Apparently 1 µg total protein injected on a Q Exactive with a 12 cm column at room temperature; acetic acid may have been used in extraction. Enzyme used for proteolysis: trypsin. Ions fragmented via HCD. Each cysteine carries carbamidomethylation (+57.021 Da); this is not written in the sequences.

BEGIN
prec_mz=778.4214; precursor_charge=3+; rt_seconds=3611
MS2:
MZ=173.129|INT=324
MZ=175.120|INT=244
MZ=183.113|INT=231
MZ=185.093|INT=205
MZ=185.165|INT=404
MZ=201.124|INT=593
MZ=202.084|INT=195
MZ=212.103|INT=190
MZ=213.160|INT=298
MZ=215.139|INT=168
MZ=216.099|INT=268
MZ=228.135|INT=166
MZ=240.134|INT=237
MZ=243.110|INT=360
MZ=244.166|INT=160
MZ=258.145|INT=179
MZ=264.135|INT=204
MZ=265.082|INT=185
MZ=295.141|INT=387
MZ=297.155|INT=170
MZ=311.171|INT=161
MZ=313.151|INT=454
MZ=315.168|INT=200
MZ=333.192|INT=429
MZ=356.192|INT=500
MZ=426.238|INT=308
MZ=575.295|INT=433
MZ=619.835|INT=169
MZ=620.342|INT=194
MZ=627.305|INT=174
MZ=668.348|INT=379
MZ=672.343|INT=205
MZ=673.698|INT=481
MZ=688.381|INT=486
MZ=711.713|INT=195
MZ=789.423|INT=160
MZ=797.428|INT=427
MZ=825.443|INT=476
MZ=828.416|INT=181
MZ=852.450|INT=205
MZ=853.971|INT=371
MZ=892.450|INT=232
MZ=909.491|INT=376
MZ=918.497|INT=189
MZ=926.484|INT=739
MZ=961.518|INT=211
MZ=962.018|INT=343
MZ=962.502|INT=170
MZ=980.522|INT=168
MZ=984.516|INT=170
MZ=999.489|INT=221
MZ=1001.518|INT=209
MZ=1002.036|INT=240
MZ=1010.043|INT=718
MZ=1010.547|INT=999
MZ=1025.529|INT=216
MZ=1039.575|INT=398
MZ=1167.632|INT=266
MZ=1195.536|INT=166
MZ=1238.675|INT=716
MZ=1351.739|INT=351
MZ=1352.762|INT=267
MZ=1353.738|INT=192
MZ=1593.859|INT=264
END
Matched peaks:
- 173.129: a2+
- 183.113: b2-H2O+
- 185.093: int. PS
- 201.124: b2+
- 202.084: int. SN
- 212.103: int. NP
- 215.139: int. IT
- 216.099: int. SQ
- 228.135: int. IN
- 243.110: int. NQ
- 295.141: int. PSQ-H2O
- 297.155: b3-H2O+
- 313.151: int. PSQ
- 315.168: b3+
- 333.192: y2+
- 356.192: int. QIN
- 426.238: int. PSQI
- 575.295: y4+
- 619.835: y10++
- 620.342: y10++ M+1
- 627.305: b6+
- 673.698: y17+++
- 688.381: y5+
- 711.713: y18+++
- 797.428: y13++
- 825.443: y6+
- 853.971: y14++
- 909.491: y15-NH3++
- 926.484: y7+
- 961.518: y16++
- 962.018: y16++ M+1
- 1001.518: y17-NH3++
- 1010.043: y17++
- 1010.547: y17++ M+1
- 1039.575: y8+
- 1167.632: y9+
- 1238.675: y10+
- 1351.739: y11+
- 1593.859: y13+
Best hit: LSNPSQINQLAQITHLNQWK [0.99]
Precursor mass error: +5.8 ppm
Intensity explained: 72%
Backbone bonds with an ion: 14 of 19
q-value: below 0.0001
Neutral mass: 2332.242 Da
Order not fixed by the main ion series: L1-S2, S5-Q6, N8-Q9, N17-Q18, W19-K20